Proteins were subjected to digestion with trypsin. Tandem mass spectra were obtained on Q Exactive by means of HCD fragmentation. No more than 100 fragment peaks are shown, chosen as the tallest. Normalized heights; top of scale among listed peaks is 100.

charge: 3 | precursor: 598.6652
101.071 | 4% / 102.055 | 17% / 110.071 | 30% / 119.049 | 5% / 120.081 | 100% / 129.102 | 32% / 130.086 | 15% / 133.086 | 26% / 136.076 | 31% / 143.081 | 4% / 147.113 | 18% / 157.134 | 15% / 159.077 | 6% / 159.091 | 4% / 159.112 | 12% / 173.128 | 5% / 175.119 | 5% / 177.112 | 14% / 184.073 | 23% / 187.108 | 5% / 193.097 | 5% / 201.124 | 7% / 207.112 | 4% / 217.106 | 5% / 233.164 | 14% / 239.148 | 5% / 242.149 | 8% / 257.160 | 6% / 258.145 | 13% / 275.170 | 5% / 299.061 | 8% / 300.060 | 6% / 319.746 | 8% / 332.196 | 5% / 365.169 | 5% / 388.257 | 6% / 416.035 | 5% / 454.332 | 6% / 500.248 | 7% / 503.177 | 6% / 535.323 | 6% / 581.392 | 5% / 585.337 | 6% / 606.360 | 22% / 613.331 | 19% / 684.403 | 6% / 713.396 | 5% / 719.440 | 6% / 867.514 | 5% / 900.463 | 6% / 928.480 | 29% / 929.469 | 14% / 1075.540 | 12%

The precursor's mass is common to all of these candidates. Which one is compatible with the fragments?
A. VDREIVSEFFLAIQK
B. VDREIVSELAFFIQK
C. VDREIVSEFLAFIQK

C, i.e. VDREIVSEFLAFIQK. b and y ions that find a matching peak: 8 for A, 7 for B and 10 for C.

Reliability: near certain
Assigned peaks:
101.071: imm. Q
102.055: imm. E
120.081: imm. F
129.102: y1-H2O
130.086: y1-NH3
147.113: y1
187.108: a2
242.149: int. IQ
257.160: y2-H2O
258.145: y2-NH3
275.170: y2
332.196: int. FLA
388.257: y3
500.248: b4
535.323: y4
585.337: a5
606.360: y5
613.331: b5
719.440: y6
928.480: b8
1075.540: b9